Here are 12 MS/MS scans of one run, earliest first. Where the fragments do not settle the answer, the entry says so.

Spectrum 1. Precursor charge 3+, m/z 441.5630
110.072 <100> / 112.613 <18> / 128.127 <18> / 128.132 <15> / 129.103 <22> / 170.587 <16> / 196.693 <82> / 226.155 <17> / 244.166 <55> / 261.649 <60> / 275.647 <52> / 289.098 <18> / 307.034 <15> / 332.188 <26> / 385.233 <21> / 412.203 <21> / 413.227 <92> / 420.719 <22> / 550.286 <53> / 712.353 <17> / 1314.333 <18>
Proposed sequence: RAAGGHLC[+57.0215]QQPK
Confidence in the match: good, 90%
Matched intensity: 63% | Protein match: Mucin-5B (MUC5B, Q9HC84) | Taxon: Homo sapiens | Neutral mass: 1321.667 Da | Order taken from the database: R1-G5, P11-K12
Annotation: y2 = 244.166 | b5 = 413.227 | b6 = 550.286 | b6^2 = 275.647 | b7^2 = 332.188 | b8^2 = 412.203 | y1-18 = 129.103 | y2-18 = 226.155 | a5 = 385.233 | internal C[+57.0215]Q = 289.098 | imm. H = 110.072

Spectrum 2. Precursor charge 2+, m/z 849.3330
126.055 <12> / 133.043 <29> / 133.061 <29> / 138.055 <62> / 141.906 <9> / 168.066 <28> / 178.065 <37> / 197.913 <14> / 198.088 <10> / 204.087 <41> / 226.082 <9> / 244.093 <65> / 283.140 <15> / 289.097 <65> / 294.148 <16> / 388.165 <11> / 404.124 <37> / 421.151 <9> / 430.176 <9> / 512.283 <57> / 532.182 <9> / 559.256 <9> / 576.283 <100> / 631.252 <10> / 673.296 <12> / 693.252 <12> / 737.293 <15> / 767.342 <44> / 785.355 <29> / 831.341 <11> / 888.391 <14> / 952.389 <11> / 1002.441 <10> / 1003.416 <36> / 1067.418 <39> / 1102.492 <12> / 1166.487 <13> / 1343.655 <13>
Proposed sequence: DQC[+57.0215]QVDSQ[+0.9840]C[+57.0215]PGQM[+15.9949]K
Confidence in the match: fair, 75%
Also possible: DQC[+57.0215]QVDSQC[+57.0215]PGQ[+0.9840]M[+15.9949]K (speculative, 15%)
Protein match: WAP four-disulfide core domain protein 2 (WFDC2, Q14508) | Taxon: Homo sapiens | Neutral mass: 1696.651 Da
Annotation under the best match: y2 = 294.148 | y5 = 576.283 | y8 = 952.389 | y9 = 1067.418 | y10 = 1166.487 | b2 = 244.093 | b3 = 404.124 | b4 = 532.182 | b5 = 631.252 | y5-64 = 512.283 | y5-17 = 559.256 | y8-64 = 888.391 | y9-64 = 1003.416 | y10-64 = 1102.492 | b2-18 = 226.082 | internal PGQ = 283.140 | internal C[+57.0215]QV = 388.165 | internal PGQM[+15.9949] = 430.176 | imm. C(cam) = 133.043

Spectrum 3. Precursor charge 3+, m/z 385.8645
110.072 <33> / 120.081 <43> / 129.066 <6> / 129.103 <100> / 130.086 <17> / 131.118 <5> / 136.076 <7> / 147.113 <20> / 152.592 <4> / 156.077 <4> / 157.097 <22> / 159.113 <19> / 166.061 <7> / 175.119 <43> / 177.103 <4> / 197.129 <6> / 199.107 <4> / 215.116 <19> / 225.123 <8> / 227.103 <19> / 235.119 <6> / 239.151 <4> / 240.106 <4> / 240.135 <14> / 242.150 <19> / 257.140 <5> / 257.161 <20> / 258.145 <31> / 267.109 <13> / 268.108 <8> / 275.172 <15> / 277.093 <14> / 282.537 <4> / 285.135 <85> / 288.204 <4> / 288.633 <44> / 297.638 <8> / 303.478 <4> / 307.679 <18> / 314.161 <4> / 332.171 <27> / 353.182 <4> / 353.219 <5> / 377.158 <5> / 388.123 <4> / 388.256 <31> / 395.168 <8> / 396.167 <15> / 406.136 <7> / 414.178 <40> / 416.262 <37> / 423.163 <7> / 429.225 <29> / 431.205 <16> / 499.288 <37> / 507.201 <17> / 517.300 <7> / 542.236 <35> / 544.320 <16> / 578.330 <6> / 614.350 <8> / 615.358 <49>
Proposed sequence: FHEQPELQK
Confidence in the match: firm, 99%
Matched intensity: 51% | Neutral mass: 1154.572 Da | Order taken from the database: F1-H2
Annotation: y1 = 147.113 | y2 = 275.172 | y3 = 388.256 | y4 = 517.300 | y5 = 614.350 | y5^2 = 307.679 | b2 = 285.135 | b3 = 414.178 | b4 = 542.236 | y1-18 = 129.103 | y1-17 = 130.086 | y2-18 = 257.161 | y2-17 = 258.145 | y4-18 = 499.288 | b3-18 = 396.167 | a2 = 257.140 | internal HEQ-18 = 377.158 | internal HEQ = 395.168 | imm. H = 110.072 | imm. F = 120.081

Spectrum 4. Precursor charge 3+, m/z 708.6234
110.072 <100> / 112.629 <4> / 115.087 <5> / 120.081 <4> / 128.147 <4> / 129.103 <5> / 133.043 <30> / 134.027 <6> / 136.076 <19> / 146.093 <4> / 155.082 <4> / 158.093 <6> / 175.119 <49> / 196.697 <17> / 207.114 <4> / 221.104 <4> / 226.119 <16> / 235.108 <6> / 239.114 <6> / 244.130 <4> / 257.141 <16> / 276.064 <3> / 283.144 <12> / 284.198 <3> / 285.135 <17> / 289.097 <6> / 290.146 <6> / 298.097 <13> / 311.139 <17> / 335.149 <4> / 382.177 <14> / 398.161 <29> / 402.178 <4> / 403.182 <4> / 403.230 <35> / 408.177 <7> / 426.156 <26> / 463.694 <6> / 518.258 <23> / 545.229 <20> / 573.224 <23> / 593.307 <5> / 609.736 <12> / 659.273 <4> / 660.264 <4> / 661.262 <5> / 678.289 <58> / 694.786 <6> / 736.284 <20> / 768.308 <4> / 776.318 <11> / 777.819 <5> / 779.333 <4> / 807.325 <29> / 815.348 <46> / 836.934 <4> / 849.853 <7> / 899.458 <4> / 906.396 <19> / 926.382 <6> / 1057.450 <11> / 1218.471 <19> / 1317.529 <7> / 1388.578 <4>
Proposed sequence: AGC[+57.0215]HFYAVC[+57.0215]N[+0.9840]QHC[+57.0215]DIDR
Confidence in the match: tentative, 60%
Also possible: AGC[+57.0215]HFYAVC[+57.0215]NQ[+0.9840]HC[+57.0215]DIDR (tentative, 40%)
Protein match: Mucin-5B (MUC5B, Q9HC84) | Taxon: Homo sapiens | Neutral mass: 2122.848 Da
Annotation under the best match: y1 = 175.119 | y2 = 290.146 | y3 = 403.230 | y4 = 518.258 | y5 = 678.289 | y6 = 815.348 | y6^2 = 408.177 | y9 = 1218.471 | y9^2 = 609.736 | y10 = 1317.529 | y10^2 = 659.273 | y11 = 1388.578 | y11^2 = 694.786 | y12^2 = 776.318 | y13^2 = 849.853 | b3 = 289.097 | b4 = 426.156 | b5 = 573.224 | b6 = 736.284 | b7 = 807.325 | b8 = 906.396 | y1-17 = 158.093 | y5-17 = 661.262 | y7-17 = 926.382 | y7-17^2 = 463.694 | a4 = 398.161 | a5 = 545.229 | a7 = 779.333 | internal YA-28 = 207.114 | internal YA = 235.108 | internal HF-28 = 257.141 | internal C[+57.0215]N[+0.9840] = 276.064 | internal FY-28 = 283.144 | internal HF = 285.135 | internal C[+57.0215]H = 298.097 | internal FY = 311.139 | internal FYA = 382.177 | imm. H = 110.072 | imm. F = 120.081 | imm. C(cam) = 133.043 | imm. Y = 136.076

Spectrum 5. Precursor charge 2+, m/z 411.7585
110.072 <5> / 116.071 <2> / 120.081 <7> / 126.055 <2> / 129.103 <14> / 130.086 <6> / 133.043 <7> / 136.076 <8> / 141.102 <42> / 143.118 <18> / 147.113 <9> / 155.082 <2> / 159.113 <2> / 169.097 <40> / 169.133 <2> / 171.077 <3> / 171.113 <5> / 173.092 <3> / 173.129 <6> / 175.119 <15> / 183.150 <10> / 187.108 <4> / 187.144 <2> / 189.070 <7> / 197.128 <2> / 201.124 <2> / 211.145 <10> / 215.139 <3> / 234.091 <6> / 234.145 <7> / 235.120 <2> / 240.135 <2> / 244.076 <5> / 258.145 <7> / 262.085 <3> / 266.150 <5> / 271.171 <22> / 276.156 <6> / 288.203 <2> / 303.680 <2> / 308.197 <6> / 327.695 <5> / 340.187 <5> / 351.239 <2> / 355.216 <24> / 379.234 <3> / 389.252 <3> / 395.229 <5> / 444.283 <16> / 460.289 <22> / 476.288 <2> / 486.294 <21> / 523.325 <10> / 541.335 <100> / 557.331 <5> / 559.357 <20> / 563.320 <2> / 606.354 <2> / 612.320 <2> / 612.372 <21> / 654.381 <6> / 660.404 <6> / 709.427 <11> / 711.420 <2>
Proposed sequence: IPAPPLSK
Confidence in the match: firm, 99%
Matched intensity: 62% | Protein match: Neutrophil gelatinase-associated lipocalin (LCN2, P80188) | Taxon: Homo sapiens | Neutral mass: 821.502 Da | Order taken from the database: none
Annotation: y1 = 147.113 | y2 = 234.145 | y4 = 444.283 | y5 = 541.335 | y5^2 = 271.171 | y6 = 612.372 | y7 = 709.427 | y7^2 = 355.216 | b2 = 211.145 | b4 = 379.234 | b5 = 476.288 | y1-18 = 129.103 | y1-17 = 130.086 | y5-18 = 523.325 | a2 = 183.150 | a4 = 351.239 | internal PA-28 = 141.102 | internal PA = 169.097 | internal LS-28 = 173.129 | internal LS = 201.124 | internal PAP = 266.150 | internal PPL = 308.197 | internal PPLS = 395.229 | internal PAPPLS = 563.320

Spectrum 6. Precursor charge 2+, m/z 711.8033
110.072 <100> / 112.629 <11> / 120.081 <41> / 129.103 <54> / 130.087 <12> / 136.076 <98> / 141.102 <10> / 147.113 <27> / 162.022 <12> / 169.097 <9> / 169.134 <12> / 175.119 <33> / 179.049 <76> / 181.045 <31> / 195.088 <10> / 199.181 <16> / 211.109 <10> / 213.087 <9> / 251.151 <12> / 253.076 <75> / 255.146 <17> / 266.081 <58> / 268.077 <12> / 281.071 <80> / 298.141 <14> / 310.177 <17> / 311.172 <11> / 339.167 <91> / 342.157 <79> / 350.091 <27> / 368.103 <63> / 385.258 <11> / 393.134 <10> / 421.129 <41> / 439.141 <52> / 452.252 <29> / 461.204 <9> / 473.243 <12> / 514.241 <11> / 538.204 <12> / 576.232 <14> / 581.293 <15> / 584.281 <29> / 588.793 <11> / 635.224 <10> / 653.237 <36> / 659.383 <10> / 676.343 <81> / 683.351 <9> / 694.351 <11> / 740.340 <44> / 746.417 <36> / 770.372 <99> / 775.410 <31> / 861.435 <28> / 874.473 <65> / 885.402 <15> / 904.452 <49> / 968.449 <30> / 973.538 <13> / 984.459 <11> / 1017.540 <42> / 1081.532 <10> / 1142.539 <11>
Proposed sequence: C[+39.9949]HSAVDPAEYYK
Confidence in the match: fair, 75%
Neutral mass: 1421.592 Da
Annotation: y1 = 147.113 | y2 = 310.177 | y3 = 473.243 | y6 = 770.372 | y7 = 885.402 | y10 = 1142.539 | b2 = 281.071 | b3 = 368.103 | b4 = 439.141 | b5 = 538.204 | b6 = 653.237 | y1-18 = 129.103 | y1-17 = 130.087 | b3-18 = 350.091 | b4-18 = 421.129 | b6-18 = 635.224 | a2 = 253.076 | internal PA-28 = 141.102 | internal PA = 169.097 | internal DP = 213.087 | internal PAE = 298.141 | internal PAEY = 461.204 | imm. H = 110.072 | imm. Y = 136.076

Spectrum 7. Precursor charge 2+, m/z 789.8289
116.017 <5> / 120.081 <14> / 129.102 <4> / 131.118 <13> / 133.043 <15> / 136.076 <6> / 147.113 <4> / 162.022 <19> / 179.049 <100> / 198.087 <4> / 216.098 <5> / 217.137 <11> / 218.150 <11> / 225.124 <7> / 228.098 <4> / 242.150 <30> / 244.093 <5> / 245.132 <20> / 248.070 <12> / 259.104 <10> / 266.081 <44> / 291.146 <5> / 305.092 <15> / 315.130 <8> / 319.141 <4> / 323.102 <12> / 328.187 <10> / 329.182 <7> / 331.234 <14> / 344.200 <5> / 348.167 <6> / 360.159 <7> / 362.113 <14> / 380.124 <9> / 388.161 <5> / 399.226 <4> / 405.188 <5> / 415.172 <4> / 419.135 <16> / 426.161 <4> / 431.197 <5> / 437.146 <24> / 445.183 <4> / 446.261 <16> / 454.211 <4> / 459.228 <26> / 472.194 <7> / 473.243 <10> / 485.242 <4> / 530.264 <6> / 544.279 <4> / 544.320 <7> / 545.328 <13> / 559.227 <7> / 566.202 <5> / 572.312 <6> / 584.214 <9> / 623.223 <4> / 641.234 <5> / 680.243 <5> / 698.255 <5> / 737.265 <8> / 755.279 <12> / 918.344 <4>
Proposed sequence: LQSSSASYGGGFGGGSC[+57.0215]
Confidence in the match: firm, 99%
Matched intensity: 58% | Protein match: Keratin, type I cytoskeletal 13 (KRT13, P13646) | Taxon: Homo sapiens | Neutral mass: 1577.643 Da | Order taken from the database: L1-Q2, S4-S7
Annotation: y1 = 179.049 | y2 = 266.081 | y3 = 323.102 | y4 = 380.124 | y5 = 437.146 | y6 = 584.214 | y7 = 641.234 | y8 = 698.255 | y9 = 755.279 | y10 = 918.344 | b2 = 242.150 | b3 = 329.182 | y2-18 = 248.070 | y3-18 = 305.092 | y4-18 = 362.113 | y5-18 = 419.135 | y6-18 = 566.202 | y7-18 = 623.223 | y8-18 = 680.243 | y9-18 = 737.265 | b2-17 = 225.124 | internal QS-18 = 198.087 | internal QS = 216.098 | internal GGGS = 259.104 | internal GGGF = 319.141 | imm. F = 120.081 | imm. C(cam) = 133.043 | imm. Y = 136.076

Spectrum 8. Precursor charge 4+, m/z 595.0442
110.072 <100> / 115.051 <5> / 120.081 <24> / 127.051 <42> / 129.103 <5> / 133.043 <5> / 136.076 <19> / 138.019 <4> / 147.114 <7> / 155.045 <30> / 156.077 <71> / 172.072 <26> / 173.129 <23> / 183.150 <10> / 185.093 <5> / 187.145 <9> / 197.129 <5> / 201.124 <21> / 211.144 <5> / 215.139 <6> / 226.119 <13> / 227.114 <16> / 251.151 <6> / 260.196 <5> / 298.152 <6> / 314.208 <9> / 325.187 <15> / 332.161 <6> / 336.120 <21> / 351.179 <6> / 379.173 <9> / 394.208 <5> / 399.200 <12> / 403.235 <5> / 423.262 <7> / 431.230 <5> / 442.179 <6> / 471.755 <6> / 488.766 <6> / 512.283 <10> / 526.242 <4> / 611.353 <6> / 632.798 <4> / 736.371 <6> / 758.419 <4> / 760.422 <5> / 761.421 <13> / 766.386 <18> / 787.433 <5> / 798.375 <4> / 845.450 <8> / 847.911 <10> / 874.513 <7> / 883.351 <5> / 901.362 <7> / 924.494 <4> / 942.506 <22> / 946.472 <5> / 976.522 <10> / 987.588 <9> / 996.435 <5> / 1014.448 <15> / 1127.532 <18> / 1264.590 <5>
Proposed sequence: GNPGSHFC[+57.0215]GGTLIHPSFVLTAAH
Confidence in the match: good, 90%
Matched intensity: 53% | Protein match: Myeloblastin (PRTN3, P24158) | Taxon: Homo sapiens | Neutral mass: 2376.148 Da | Order taken from the database: G1-N2, P3-H14
Annotation: y1 = 156.077 | y2 = 227.114 | y3 = 298.152 | y4 = 399.200 | y5 = 512.283 | y6 = 611.353 | y7 = 758.419 | y8 = 845.450 | y9 = 942.506 | y9^2 = 471.755 | b2 = 172.072 | y9-18 = 924.494 | b2-17 = 155.045 | internal GG = 115.051 | internal PS = 185.093 | internal TL-28 = 187.145 | internal TL-18 = 197.129 | internal TL = 215.139 | internal IH = 251.151 | internal VLT = 314.208 | internal PSF = 332.161 | internal PGSH = 379.173 | internal PSFV = 431.230 | internal PGSHF = 526.242 | imm. H = 110.072 | imm. F = 120.081 | imm. C(cam) = 133.043

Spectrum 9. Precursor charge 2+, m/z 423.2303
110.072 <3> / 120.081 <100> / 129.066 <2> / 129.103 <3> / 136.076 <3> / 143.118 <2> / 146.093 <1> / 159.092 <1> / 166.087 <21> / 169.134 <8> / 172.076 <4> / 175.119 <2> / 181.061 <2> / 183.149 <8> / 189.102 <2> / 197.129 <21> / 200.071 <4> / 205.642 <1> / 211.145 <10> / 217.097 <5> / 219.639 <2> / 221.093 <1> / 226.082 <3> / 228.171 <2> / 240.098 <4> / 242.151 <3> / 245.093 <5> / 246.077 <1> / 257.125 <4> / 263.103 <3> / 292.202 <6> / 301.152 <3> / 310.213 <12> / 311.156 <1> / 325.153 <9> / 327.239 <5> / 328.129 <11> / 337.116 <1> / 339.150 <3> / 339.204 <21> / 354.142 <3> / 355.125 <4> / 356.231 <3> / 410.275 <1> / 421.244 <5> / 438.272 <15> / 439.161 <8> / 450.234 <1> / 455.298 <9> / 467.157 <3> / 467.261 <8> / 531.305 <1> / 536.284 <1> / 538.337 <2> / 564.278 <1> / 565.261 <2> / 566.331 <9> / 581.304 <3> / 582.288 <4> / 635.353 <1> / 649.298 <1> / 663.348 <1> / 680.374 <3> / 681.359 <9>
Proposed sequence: VPLQQNF
Confidence in the match: good, 90%
Matched intensity: 65% | Protein match: Neutrophil gelatinase-associated lipocalin (LCN2, P80188) | Taxon: Homo sapiens | Neutral mass: 844.446 Da | Order taken from the database: V1-P2
Annotation: y1 = 166.087 | b2 = 197.129 | b3 = 310.213 | b4 = 438.272 | b5 = 566.331 | b6 = 680.374 | y2-17 = 263.103 | b3-18 = 292.202 | b4-17 = 421.244 | b6-17 = 663.348 | a2 = 169.134 | a4 = 410.275 | a5 = 538.337 | internal PL-28 = 183.149 | internal PL = 211.145 | internal LQ = 242.151 | internal QQ = 257.125 | internal PLQ = 339.204 | internal PLQQ = 467.261 | internal PLQQN = 581.304 | imm. F = 120.081

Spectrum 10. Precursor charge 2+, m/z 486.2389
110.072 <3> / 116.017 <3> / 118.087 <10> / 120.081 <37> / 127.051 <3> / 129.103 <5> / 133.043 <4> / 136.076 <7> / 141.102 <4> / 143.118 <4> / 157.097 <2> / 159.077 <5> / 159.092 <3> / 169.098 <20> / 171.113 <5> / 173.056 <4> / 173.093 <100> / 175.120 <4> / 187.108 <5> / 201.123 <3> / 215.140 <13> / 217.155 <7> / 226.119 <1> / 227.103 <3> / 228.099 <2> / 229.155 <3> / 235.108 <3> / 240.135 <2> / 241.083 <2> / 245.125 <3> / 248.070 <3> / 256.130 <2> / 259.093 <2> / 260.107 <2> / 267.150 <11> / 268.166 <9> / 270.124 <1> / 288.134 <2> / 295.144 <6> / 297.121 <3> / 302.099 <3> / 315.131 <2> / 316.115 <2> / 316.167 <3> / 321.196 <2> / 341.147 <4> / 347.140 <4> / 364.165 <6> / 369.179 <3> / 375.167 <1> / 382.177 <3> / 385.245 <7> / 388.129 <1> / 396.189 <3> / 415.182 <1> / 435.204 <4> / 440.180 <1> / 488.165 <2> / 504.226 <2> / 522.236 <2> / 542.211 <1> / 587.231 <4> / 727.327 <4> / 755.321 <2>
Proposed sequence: GDEEGVPAVV
Confidence in the match: fair, 80%
Neutral mass: 970.463 Da
Annotation: y1 = 118.087 | y2 = 217.155 | y4 = 385.245 | b2 = 173.056 | b3 = 302.099 | b5 = 488.165 | b6 = 587.231 | b8 = 755.321 | a8 = 727.327

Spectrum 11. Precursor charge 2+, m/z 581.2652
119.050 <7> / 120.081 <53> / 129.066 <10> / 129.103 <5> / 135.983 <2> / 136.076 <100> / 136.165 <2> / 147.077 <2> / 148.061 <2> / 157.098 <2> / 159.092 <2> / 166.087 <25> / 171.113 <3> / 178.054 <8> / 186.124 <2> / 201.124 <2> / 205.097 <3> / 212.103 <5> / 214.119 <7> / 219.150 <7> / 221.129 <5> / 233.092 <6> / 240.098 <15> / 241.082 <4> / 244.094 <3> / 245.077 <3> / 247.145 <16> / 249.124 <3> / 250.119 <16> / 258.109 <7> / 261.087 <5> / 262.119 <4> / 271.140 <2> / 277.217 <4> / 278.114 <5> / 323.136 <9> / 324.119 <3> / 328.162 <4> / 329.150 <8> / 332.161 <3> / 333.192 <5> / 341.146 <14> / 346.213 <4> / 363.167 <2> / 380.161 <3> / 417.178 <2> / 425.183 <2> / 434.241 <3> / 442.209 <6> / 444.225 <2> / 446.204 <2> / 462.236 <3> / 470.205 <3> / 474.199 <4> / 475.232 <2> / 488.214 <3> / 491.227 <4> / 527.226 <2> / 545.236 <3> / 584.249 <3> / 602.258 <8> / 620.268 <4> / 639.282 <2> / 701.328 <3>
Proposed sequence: EQTFGGVNYF
Confidence in the match: fair, 80%
Neutral mass: 1160.516 Da
Annotation: y1 = 166.087 | y2 = 329.150 | b2 = 258.109 | b6 = 620.268 | y3-18 = 425.183 | y6-17 = 639.282 | b2-18 = 240.098 | b2-17 = 241.082 | b3-18 = 341.146 | b4-18 = 488.214 | b5-18 = 545.236 | b6-18 = 602.258 | b7-18 = 701.328 | internal GV-28 = 129.103 | internal GV = 157.098 | internal VN-28 = 186.124 | internal FG = 205.097 | internal VN = 214.119 | internal TF-28 = 221.129 | internal TF = 249.124 | internal NY-28 = 250.119 | internal FGG = 262.119 | internal GVN = 271.140 | internal NY = 278.114 | internal GGVN = 328.162 | internal TFGG = 363.167 | imm. F = 120.081 | imm. Y = 136.076

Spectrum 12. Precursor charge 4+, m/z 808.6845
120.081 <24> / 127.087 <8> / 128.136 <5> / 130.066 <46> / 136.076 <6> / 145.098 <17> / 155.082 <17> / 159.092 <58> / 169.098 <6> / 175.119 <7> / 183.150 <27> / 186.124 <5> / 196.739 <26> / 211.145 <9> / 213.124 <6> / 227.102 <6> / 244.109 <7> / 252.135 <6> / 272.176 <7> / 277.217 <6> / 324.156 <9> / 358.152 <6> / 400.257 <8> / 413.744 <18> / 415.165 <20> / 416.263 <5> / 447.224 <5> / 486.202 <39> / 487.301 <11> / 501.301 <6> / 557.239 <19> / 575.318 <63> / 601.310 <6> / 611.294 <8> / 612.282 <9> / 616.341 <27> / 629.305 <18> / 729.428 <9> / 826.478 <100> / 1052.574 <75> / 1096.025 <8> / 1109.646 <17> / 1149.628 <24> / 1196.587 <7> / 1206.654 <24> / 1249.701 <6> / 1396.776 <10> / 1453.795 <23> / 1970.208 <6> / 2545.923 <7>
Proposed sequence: TAGWNVPIGTLRPFLNWTGPPEPIEAAVAR as its M+1 isotope
Confidence in the match: good, 90%
Matched intensity: 66% | Protein match: Lactotransferrin (LTF, P02788) | Taxon: Homo sapiens | Neutral mass: 3230.709 Da (M+1 peak) | Order taken from the database: T1-V6, P7-T18, P21-E22, A27-A29
Annotation: y1 = 175.119 | y4 = 416.263 | y5 = 487.301 | y6 = 616.341 | y7 = 729.428 | y8 = 826.478 | y8^2 = 413.744 | y10 = 1052.574 | y11 = 1149.628 | y11^2 = 575.318 | y12 = 1206.654 | b6 = 629.305 | b2-18 = 155.082 | b6-18 = 611.294 | b6-17 = 612.282 | a2 = 145.098 | a6 = 601.310 | internal PI-28 = 183.150 | internal PI = 211.145 | internal PE = 227.102 | internal GW = 244.109 | internal GPP = 252.135 | internal PPE = 324.156 | internal GWN = 358.152 | imm. F = 120.081 | imm. W = 159.092

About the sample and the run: The origin of the sample is Homo sapiens. Proteins were digested with trypsin. Measured on Q Exactive HF.